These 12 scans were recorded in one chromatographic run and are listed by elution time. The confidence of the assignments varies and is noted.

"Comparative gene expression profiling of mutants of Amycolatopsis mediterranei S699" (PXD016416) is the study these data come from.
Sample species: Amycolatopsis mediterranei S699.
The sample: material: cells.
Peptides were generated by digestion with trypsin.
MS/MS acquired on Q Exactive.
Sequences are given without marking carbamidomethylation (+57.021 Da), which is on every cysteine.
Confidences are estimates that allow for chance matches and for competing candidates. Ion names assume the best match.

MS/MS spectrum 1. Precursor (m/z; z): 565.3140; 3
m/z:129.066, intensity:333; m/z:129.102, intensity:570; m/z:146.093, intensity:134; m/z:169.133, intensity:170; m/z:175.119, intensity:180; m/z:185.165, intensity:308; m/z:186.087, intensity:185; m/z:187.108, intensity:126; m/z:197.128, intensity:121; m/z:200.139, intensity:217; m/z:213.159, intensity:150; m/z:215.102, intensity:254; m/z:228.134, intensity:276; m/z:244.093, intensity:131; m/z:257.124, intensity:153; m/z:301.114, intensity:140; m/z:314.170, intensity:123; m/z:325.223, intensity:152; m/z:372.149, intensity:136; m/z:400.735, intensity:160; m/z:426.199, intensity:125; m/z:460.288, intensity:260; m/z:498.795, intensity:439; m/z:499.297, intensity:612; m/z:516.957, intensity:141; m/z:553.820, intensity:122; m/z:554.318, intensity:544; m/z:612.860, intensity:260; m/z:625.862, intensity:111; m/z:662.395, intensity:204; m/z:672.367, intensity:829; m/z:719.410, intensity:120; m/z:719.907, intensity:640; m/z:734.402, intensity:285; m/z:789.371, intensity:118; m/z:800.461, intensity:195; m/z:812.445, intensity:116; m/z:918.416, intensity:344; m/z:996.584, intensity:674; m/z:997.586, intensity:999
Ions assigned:
175.119  y1
460.288  y4
672.367  y6
800.461  y7
400.735  y7++
996.584  y9
498.795  y9++
719.410  y13++
129.066  b2
257.124  b3
372.149  b4
553.820  y10-H2O++
301.114  int. GQD
314.170  int. DVV
325.223  int. PVK
Putative IDs:
1. AGQDVVQPVKPDTIAR - 0.99
Stretches of unproven order: A1-G2, V5-Q7, P8-V9, P11-D12, T13-A15

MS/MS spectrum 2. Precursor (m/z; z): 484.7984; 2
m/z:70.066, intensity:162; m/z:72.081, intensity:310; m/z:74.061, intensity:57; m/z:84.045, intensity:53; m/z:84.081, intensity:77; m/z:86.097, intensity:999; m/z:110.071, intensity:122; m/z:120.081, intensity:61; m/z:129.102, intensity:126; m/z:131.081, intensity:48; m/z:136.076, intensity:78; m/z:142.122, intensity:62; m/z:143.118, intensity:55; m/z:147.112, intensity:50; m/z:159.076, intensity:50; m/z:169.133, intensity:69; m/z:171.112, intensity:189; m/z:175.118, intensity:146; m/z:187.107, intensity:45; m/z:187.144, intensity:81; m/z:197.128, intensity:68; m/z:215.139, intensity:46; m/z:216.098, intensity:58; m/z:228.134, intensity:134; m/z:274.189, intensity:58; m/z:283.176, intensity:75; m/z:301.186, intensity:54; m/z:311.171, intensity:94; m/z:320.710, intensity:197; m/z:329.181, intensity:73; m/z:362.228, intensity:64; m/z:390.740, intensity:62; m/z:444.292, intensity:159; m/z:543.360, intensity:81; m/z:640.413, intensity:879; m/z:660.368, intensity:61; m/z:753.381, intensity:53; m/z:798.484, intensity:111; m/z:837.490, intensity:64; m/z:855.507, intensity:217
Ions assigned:
175.118  y1
274.189  y2
444.292  y4
543.360  y5
640.413  y6
320.710  y6++
798.484  y8
855.507  y9
171.112  b2
228.134  b3
329.181  b4
362.228  y7-H2O++
390.740  y8-H2O++
837.490  y9-H2O
311.171  b4-H2O
143.118  a2
301.186  a4
131.081  int. GT-CO
159.076  int. GT
169.133  int. PV-CO
197.128  int. PV
216.098  int. GGT
70.066  P immonium
72.081  V immonium
74.061  T immonium
86.097  L/I immonium
Putative IDs:
1. LGGTPVAVVR - 0.99
Stretches of unproven order: A7-V8

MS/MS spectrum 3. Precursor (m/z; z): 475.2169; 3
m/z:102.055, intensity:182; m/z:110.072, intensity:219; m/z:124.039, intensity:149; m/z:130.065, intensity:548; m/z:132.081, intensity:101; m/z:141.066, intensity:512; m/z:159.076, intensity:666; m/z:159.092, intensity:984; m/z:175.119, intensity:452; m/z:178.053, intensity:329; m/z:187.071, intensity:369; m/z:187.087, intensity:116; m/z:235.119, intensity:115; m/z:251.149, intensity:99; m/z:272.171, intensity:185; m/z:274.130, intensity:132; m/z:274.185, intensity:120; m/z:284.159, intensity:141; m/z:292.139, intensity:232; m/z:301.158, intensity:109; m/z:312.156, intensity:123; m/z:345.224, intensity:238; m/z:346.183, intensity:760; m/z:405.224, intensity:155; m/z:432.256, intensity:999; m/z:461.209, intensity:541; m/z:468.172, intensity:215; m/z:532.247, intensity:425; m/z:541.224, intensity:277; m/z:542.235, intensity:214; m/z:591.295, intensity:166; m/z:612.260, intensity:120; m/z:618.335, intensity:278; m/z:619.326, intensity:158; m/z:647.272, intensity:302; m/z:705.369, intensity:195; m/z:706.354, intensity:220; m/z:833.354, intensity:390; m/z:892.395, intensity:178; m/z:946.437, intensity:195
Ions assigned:
175.119  y1
346.183  y3
461.209  y4
532.247  y5
647.272  y6
833.354  y7
946.437  y8
187.071  b2
892.395  b8
159.076  a2
235.119  int. PH
251.149  int. HL
292.139  int. GPH
405.224  int. GPHL
102.055  E immonium
110.072  H immonium
159.092  W immonium
Putative IDs:
1. GEGPHLWDADGNR - 0.99
Stretches of unproven order: G1-E2, G3-H5, G11-N12

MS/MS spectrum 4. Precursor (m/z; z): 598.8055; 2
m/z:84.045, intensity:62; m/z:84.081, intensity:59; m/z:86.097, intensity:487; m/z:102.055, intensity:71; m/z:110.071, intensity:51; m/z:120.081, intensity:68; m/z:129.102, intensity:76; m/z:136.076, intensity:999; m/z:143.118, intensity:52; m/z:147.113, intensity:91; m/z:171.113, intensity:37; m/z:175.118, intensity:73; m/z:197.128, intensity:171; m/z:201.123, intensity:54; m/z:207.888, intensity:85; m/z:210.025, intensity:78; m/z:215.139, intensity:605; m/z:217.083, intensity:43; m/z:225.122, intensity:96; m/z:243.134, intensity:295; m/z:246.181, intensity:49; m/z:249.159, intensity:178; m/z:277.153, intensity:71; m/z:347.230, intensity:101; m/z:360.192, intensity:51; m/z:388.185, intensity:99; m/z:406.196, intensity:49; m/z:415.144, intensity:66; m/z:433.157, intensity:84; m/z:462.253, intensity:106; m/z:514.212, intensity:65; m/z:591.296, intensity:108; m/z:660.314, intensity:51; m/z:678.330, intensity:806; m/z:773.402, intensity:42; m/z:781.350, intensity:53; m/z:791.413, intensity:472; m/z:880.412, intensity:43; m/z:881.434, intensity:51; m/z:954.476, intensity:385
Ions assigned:
147.113  y1
246.181  y2
347.230  y3
462.253  y4
591.296  y5
678.330  y6
791.413  y7
954.476  y8
243.134  b2
406.196  b3
129.102  y1-H2O
660.314  y6-H2O
773.402  y7-H2O
225.122  b2-H2O
388.185  b3-H2O
102.055  a1
215.139  a2
201.123  int. LS
217.083  int. SE
249.159  int. LY-CO
277.153  int. LY
433.157  int. SEDT
84.045  E-H2O immonium
84.081  K-NH3 immonium
86.097  L/I immonium
136.076  Y immonium
Putative IDs:
1. ELYLSEDTVK - 0.99
Stretches of unproven order: E1-L2

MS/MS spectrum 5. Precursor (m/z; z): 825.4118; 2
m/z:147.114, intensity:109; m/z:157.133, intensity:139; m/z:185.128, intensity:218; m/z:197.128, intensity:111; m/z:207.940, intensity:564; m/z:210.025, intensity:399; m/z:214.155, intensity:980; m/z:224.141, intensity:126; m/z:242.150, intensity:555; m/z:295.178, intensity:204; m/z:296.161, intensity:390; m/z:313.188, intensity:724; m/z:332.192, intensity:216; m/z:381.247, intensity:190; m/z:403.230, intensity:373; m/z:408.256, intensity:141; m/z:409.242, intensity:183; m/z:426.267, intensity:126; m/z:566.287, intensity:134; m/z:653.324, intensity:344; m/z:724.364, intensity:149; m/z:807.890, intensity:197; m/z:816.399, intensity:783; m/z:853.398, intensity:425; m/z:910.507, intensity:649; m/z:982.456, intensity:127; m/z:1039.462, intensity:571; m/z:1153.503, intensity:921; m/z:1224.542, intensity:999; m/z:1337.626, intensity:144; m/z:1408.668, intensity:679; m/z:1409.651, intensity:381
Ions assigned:
147.114  y1
332.192  y4
403.230  y5
566.287  y6
653.324  y7
724.364  y8
853.398  y9
982.456  y10
1039.462  y11
1153.503  y12
1224.542  y13
1337.626  y14
1408.668  y15
242.150  b2
313.188  b3
426.267  b4
224.141  b2-H2O
295.178  b3-H2O
296.161  b3-NH3
408.256  b4-H2O
409.242  b4-NH3
214.155  a2
816.399  p-H2O++
157.133  int. IA-CO
185.128  int. IA
Putative IDs:
1. QIALANGEEASYAGGAK - 0.99
Stretches of unproven order: Q1-I2, G14-A16

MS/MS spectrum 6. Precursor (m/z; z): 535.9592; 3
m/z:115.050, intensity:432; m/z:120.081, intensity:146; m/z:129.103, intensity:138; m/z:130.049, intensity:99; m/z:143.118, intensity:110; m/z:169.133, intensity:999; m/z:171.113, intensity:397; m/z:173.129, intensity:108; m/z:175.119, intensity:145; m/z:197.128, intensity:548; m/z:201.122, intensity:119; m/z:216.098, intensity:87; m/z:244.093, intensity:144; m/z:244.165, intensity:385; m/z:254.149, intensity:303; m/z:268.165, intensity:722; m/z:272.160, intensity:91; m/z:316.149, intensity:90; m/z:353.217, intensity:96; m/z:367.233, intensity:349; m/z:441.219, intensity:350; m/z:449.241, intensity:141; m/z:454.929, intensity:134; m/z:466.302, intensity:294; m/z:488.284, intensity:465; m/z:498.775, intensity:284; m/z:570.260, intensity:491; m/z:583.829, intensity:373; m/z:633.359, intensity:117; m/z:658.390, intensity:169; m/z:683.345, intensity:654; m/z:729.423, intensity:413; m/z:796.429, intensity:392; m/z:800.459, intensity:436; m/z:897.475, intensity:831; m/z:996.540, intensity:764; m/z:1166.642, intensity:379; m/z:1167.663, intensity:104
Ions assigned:
175.119  y1
441.219  y3
570.260  y4
683.345  y5
796.429  y6
897.475  y7
449.241  y7++
996.540  y8
498.775  y8++
1166.642  y10
583.829  y10++
633.359  y11++
454.929  y12+++
115.050  b2
244.093  b3
216.098  a3
143.118  int. VA-CO
169.133  int. PV-CO
171.113  int. VA
173.129  int. VT-CO
197.128  int. PV
201.122  int. VT
268.165  int. PVA
367.233  int. PVAV
466.302  int. PVAVV
Putative IDs:
1. GGEPVAVVTIIEHER - 0.99
Stretches of unproven order: A6-V7, H13-E14
Probably mixed in: ASLAAGIPFPK/2 at m/z 536.31, with y2 244.165, b3 272.160, y4 488.284, y6 658.390, y7 729.423, y8 800.459

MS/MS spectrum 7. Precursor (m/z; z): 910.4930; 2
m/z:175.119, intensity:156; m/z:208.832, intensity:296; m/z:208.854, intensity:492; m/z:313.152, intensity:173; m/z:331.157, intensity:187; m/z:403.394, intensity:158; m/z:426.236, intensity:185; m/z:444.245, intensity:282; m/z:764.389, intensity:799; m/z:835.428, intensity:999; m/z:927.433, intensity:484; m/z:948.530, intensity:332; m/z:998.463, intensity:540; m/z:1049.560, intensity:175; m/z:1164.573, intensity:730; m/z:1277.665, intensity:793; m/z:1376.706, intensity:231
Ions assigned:
175.119  y1
764.389  y8
835.428  y9
1049.560  y11
1164.573  y12
1277.665  y13
331.157  b4
444.245  b5
313.152  b4-H2O
426.236  b5-H2O
Putative IDs:
1. SGSVLVLDTIAGTSTTAAR - 0.90
Stretches of unproven order: S1-V4, T9-I10, G12-A18

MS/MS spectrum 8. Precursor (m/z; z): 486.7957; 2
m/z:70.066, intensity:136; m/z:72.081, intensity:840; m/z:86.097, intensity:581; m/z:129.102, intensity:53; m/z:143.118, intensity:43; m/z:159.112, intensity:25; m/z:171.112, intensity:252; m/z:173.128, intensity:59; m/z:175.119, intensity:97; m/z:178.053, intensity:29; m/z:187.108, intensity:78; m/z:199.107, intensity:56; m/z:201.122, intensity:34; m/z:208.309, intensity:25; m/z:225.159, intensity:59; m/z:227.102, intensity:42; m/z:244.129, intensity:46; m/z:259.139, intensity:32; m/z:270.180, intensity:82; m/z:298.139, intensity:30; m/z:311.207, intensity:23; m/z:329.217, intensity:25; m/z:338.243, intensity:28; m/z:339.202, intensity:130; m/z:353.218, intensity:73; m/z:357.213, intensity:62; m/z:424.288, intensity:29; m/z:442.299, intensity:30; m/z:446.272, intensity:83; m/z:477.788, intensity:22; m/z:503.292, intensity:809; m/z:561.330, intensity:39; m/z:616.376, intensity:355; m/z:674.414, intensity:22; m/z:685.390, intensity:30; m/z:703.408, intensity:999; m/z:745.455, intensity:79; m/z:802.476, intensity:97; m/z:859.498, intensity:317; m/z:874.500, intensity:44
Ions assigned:
175.119  y1
446.272  y4
503.292  y5
616.376  y6
703.408  y7
802.476  y8
859.498  y9
171.112  b2
270.180  b3
357.213  b4
259.139  y2-NH3
339.202  b4-H2O
143.118  a2
329.217  a4
477.788  p-H2O++
159.112  int. VS-CO
173.128  int. SI-CO
187.108  int. VS
201.122  int. SI
244.129  int. GVS
72.081  V immonium
86.097  L/I immonium
Putative IDs:
1. LGVSIGGLTR - 0.99
Stretches of unproven order: G7-T9

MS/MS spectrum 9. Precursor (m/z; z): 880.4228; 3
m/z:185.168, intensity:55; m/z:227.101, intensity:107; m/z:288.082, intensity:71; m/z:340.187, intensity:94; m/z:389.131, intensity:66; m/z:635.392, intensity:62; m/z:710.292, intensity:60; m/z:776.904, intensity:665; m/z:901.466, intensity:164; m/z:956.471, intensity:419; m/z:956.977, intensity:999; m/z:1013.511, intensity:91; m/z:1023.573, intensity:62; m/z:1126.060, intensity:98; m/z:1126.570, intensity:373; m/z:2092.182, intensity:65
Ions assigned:
776.904  y13++
956.471  y16++
1126.060  y19++
288.082  b3
389.131  b4
710.292  b7-H2O
340.187  int. PEL
Putative IDs:
1. DDGTPELPFDPQSGALRPEQWQR - 0.60

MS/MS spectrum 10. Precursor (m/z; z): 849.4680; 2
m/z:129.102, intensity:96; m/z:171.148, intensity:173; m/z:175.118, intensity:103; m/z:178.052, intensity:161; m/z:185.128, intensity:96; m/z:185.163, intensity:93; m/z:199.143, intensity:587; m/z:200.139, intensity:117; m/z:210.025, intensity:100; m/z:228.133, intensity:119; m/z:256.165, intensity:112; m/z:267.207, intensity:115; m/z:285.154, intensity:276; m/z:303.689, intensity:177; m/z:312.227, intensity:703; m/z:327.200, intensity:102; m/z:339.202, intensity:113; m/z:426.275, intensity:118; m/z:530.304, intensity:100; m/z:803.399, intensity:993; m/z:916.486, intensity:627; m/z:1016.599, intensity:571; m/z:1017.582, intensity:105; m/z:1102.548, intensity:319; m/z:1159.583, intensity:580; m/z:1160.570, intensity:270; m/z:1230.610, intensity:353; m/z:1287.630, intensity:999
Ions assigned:
175.118  y1
530.304  y6
803.399  y9
916.486  y10
1102.548  y11
1159.583  y12
1230.610  y13
1287.630  y14
199.143  b2
312.227  b3
171.148  a2
228.133  int. VGA
285.154  int. VGAG
Putative IDs:
1. VVIVGAGWIGSEAAAAAR - 0.99
Stretches of unproven order: G10-E12

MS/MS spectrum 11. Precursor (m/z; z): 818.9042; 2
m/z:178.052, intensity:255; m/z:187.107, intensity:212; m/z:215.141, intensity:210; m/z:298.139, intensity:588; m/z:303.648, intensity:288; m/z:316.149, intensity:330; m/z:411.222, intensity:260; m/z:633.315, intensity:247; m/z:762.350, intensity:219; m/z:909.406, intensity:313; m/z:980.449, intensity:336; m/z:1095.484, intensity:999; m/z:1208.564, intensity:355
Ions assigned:
633.315  y6
762.350  y7
909.406  y8
980.449  y9
1095.484  y10
1208.564  y11
316.149  b3
298.139  b3-H2O
411.222  b4-H2O
187.107  a2
Putative IDs:
1. DVTLIDAFEAVGACR - 0.90
Stretches of unproven order: D1-T3, A10-R15

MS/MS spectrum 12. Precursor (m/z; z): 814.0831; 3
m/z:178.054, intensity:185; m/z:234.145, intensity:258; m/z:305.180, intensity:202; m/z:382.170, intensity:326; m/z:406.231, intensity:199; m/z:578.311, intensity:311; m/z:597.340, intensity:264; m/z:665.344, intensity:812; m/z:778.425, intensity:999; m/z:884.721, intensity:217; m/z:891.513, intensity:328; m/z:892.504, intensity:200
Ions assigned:
234.145  y2
305.180  y3
406.231  y4
578.311  y6
665.344  y7
778.425  y8
891.513  y9
597.340  b7
382.170  b5-NH3
Putative IDs:
1. QAAGAVVAYLDEETMLLSATTASK - 0.90
Stretches of unproven order: Q1-V7, A8-M15, A19-T20, S23-K24